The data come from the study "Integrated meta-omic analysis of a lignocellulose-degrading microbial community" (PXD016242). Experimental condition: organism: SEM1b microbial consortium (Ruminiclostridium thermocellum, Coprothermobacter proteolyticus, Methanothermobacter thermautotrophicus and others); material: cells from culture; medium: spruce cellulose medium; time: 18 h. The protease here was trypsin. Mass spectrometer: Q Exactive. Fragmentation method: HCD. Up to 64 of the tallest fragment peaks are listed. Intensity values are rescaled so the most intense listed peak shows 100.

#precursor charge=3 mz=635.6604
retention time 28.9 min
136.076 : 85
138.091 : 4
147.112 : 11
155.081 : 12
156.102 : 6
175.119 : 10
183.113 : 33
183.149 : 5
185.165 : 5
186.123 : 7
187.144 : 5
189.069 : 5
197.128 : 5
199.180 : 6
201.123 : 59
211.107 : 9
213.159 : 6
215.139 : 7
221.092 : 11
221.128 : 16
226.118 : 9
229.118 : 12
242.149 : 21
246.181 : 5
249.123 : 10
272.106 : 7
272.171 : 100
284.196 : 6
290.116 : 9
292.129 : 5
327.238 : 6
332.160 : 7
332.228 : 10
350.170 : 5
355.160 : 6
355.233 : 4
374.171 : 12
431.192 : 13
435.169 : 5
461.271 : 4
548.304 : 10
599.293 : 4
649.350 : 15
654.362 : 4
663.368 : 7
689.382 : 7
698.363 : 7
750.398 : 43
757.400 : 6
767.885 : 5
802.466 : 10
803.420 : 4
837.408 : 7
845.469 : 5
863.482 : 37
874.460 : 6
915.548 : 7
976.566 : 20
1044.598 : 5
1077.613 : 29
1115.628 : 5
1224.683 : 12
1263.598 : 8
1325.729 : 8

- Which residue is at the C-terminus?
  Residue: lysine (K).

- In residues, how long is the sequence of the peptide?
  A total of 17 residues.

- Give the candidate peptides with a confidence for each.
  EVYGMTFTLLTTSEGKK - very strong

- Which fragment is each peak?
  147.112 -> y1+, 332.228 -> y3+, 461.271 -> y4+, 548.304 -> y5+, 649.350 -> y6+, 750.398 -> y7+, 863.482 -> y8+, 976.566 -> y9+, 1077.613 -> y10+, 1224.683 -> y11+, 1325.729 -> y12+, 663.368 -> y12++, 757.400 -> y14++, 229.118 -> b2+, 845.469 -> y8-H2O+, 654.362 -> y12-H2O++, 211.107 -> b2-H2O+, 374.171 -> b3-H2O+, 431.192 -> b4-H2O+, 201.123 -> a2+, 186.123 -> int GK, 187.144 -> int TL-CO, 189.069 -> int GM, 197.128 -> int TL-H2O, 215.139 -> int TL, 221.092 -> int YG, 221.128 -> int TF-CO, 249.123 -> int TF, 272.106 -> int GMT-H2O, 290.116 -> int GMT, 332.160 -> int TFT-H2O, 350.170 -> int TFT, 136.076 -> Imm-Y

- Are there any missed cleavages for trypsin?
  1 altogether: after K16.